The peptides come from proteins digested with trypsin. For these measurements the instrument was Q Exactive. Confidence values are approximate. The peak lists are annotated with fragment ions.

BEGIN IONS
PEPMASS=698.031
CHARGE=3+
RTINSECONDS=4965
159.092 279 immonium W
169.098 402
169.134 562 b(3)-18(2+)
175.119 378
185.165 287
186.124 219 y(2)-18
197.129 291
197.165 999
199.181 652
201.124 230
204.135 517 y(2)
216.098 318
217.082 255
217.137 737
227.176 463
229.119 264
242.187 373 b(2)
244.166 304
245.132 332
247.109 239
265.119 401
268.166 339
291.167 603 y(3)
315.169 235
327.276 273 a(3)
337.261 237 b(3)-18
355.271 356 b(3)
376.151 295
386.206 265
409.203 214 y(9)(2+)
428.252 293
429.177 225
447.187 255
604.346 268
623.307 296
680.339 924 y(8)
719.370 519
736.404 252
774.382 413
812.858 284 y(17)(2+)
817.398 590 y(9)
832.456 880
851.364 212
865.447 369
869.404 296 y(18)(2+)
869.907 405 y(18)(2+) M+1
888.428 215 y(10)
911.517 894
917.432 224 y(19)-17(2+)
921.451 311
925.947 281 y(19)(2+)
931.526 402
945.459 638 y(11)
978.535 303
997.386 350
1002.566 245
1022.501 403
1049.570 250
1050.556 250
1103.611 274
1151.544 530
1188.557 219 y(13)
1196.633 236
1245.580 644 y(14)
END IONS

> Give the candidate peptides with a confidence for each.
KIIIDTYGGWGAHGGGAFSGK - 0.99